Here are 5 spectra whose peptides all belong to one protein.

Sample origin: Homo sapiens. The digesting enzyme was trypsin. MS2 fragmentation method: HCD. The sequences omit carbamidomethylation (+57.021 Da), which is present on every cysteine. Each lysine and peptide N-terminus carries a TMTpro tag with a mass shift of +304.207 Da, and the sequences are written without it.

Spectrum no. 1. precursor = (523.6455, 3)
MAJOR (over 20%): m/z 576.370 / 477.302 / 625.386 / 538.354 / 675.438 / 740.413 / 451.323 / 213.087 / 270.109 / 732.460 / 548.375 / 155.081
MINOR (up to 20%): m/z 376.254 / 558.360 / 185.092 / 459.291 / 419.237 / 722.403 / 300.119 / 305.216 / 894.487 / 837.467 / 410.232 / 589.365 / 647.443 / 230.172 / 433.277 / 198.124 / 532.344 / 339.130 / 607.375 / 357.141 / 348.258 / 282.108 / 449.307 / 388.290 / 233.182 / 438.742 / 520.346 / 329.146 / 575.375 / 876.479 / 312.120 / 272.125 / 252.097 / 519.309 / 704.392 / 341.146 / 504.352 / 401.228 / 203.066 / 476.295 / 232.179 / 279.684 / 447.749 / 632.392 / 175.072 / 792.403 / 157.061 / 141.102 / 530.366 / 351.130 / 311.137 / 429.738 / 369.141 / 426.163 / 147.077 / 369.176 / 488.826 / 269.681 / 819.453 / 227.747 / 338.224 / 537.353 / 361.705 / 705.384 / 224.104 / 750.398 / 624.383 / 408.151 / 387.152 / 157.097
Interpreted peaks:
* 451.323 = y1
* 538.354 = y2
* 269.681 = y2++
* 625.386 = y3
* 740.413 = y4
* 837.467 = y5
* 419.237 = y5++
* 894.487 = y6
* 447.749 = y6++
* 376.254 = b1
* 477.302 = b2
* 576.370 = b3
* 675.438 = b4
* 732.460 = b5
* 520.346 = y2-H2O
* 607.375 = y3-H2O
* 722.403 = y4-H2O
* 361.705 = y4-H2O++
* 819.453 = y5-H2O
* 410.232 = y5-H2O++
* 876.479 = y6-H2O
* 438.742 = y6-H2O++
* 459.291 = b2-H2O
* 558.360 = b3-H2O
* 348.258 = a1
* 449.307 = a2
* 548.375 = a3
* 647.443 = a4
* 147.077 = internal SS-CO
* 155.081 = internal GP
* 157.061 = internal SS-H2O
* 157.097 = internal VG
* 175.072 = internal SS
* 185.092 = internal PD-CO
* 203.066 = internal DS
* 213.087 = internal PD
* 270.109 = internal GPD
* 282.108 = internal PDS-H2O
* 300.119 = internal PDS
* 357.141 = internal GPDS
* 369.176 = internal VGPD
* 387.152 = internal PDSS
* 305.216 = whole tag
Putative peptide: ATVVGPDSSK
Match confidence: 0.99
Alternative assignments: nothing close

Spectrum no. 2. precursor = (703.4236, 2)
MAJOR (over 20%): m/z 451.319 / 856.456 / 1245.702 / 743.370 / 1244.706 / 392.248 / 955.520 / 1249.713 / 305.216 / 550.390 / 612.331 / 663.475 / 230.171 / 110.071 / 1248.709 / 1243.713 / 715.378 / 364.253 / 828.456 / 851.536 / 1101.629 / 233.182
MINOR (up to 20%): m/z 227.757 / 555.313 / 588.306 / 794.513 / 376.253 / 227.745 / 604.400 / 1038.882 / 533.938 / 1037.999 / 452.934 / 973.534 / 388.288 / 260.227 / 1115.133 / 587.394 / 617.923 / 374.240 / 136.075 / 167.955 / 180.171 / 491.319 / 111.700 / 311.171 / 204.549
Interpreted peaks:
* 451.319 = y1
* 550.390 = y2
* 663.475 = y3
* 794.513 = y4
* 851.536 = y5
* 392.248 = b1
* 555.313 = b2
* 612.331 = b3
* 743.370 = b4
* 856.456 = b5
* 955.520 = b6
* 364.253 = a1
* 715.378 = a4
* 828.456 = a5
* 136.075 = imm Y
* 305.216 = whole tag
Putative peptide: SYGMLVK
Match confidence: 0.99
Alternative assignments: nothing close

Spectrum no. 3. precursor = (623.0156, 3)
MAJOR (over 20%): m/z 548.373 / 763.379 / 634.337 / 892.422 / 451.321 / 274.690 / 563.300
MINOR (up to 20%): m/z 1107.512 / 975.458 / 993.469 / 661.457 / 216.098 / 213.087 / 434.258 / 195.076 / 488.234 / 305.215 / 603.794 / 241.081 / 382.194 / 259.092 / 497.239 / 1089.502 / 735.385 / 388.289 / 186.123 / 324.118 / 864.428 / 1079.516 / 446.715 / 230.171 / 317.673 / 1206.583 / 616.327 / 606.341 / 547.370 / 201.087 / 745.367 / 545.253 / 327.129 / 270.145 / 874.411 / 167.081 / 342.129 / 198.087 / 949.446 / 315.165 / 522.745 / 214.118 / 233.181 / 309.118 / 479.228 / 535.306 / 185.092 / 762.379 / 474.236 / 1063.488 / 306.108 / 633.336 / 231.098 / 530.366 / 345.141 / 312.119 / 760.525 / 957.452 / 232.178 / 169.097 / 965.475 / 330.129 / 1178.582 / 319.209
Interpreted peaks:
* 451.321 = y1
* 548.373 = y2
* 274.690 = y2++
* 661.457 = y3
* 760.525 = y4
* 434.258 = b1
* 563.300 = b2
* 634.337 = b3
* 763.379 = b4
* 892.422 = b5
* 993.469 = b6
* 1107.512 = b7
* 1206.583 = b8
* 530.366 = y2-H2O
* 616.327 = b3-H2O
* 745.367 = b4-H2O
* 874.411 = b5-H2O
* 975.458 = b6-H2O
* 1089.502 = b7-H2O
* 535.306 = a2
* 606.341 = a3
* 735.385 = a4
* 864.428 = a5
* 965.475 = a6
* 1079.516 = a7
* 1178.582 = a8
* 186.123 = internal NV-CO
* 198.087 = internal TN-H2O
* 201.087 = internal EA
* 213.087 = internal ET-H2O
* 214.118 = internal NV
* 216.098 = internal TN
* 231.098 = internal ET
* 241.081 = internal EE-H2O
* 259.092 = internal EE
* 312.119 = internal EAE-H2O
* 315.165 = internal TNV
* 327.129 = internal ETN-H2O
* 330.129 = internal EAE
* 345.141 = internal ETN
* 305.215 = whole tag
Putative peptide: EEAEETNVLPK
Match confidence: 0.99
Alternative assignments: nothing close

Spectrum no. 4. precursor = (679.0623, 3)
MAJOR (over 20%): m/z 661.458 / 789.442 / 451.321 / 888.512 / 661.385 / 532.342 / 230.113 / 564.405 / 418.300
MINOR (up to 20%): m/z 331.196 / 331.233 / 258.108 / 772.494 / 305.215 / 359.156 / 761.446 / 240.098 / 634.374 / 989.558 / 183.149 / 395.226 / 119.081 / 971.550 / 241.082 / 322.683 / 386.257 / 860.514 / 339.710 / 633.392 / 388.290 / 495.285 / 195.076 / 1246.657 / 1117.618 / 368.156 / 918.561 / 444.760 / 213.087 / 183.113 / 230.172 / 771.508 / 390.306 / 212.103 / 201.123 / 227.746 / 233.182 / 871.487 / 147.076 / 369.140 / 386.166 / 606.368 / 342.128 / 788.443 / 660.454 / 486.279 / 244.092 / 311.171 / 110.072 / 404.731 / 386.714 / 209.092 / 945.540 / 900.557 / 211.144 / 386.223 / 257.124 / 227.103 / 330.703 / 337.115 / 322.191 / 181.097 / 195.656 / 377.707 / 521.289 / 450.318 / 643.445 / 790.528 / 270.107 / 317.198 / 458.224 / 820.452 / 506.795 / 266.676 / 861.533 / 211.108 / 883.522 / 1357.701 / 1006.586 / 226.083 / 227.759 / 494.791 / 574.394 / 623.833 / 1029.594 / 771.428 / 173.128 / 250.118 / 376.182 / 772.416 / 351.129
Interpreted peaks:
* 451.321 = y1
* 564.405 = y2
* 661.458 = y3
* 331.233 = y3++
* 918.561 = y5
* 418.300 = b1
* 532.342 = b2
* 661.385 = b3
* 789.442 = b4
* 888.512 = b5
* 989.558 = b6
* 1117.618 = b7
* 1246.657 = b8
* 643.445 = y3-H2O
* 771.508 = y4-H2O
* 772.494 = y4-NH3
* 900.557 = y5-H2O
* 1029.594 = y6-NH3
* 771.428 = b4-H2O
* 772.416 = b4-NH3
* 871.487 = b5-NH3
* 971.550 = b6-H2O
* 1357.701 = b9-NH3
* 390.306 = a1
* 633.392 = a3
* 761.446 = a4
* 860.514 = a5
* 173.128 = internal VT-CO
* 183.113 = internal VT-H2O
* 183.149 = internal PL-CO
* 201.123 = internal VT
* 211.144 = internal PL
* 212.103 = internal TQ-H2O
* 226.083 = internal NE-H2O
* 230.113 = internal TQ
* 240.098 = internal EQ-H2O
* 244.092 = internal NE
* 258.108 = internal EQ
* 359.156 = internal TQE
* 368.156 = internal QEQ-H2O
* 386.166 = internal QEQ
* 458.224 = internal EQVT
* 305.215 = whole tag
Putative peptide: LNEQVTQEQPLK
Match confidence: 0.99
Alternative assignments: nothing close

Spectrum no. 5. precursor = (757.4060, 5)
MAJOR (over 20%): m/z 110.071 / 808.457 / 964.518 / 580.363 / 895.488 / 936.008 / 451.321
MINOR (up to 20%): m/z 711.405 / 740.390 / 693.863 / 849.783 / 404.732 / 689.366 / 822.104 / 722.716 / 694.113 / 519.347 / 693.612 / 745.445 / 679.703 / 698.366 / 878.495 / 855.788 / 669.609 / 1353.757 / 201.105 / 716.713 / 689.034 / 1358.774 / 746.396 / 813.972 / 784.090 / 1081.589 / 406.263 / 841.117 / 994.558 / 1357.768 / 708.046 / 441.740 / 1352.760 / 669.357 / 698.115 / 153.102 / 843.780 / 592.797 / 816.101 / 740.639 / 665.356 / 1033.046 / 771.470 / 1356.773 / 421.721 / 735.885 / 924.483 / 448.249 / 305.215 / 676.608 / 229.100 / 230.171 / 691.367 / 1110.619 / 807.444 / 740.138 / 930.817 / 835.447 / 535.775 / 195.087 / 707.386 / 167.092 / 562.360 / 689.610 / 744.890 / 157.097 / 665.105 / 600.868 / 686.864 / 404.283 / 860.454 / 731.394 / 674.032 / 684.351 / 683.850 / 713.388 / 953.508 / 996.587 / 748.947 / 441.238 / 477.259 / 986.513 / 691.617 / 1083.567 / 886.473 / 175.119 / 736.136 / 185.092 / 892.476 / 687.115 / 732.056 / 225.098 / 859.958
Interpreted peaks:
* 451.321 = y1
* 580.363 = y2
* 711.405 = y3
* 808.457 = y4
* 404.732 = y4++
* 895.488 = y5
* 448.249 = y5++
* 994.558 = y6
* 1081.589 = y7
* 859.958 = y13++
* 406.263 = b1
* 519.347 = b2
* 745.445 = b4
* 600.868 = b8++
* 813.972 = b12++
* 878.495 = b13++
* 936.008 = b14++
* 964.518 = b15++
* 1033.046 = b16++
* 689.034 = b16+++
* 1083.567 = b17++
* 722.716 = b17+++
* 746.396 = b18+++
* 784.090 = b19+++
* 822.104 = b20+++
* 855.788 = b21+++
* 157.097 = internal PS-CO
* 167.092 = internal GH-CO
* 185.092 = internal PS
* 195.087 = internal GH
* 201.105 = internal PM-CO
* 225.098 = internal HS
* 229.100 = internal PM
* 110.071 = imm H
* 305.215 = whole tag
* 689.366 = b16+++ isotope
* 860.454 = y13++ isotope
Putative peptide: TIPELSVRPSELEDGHTALNTHSVSPMEK
Match confidence: 0.99
Alternative assignments: nothing close

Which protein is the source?
Protein RRP5 homolog (PDCD11, Q14690).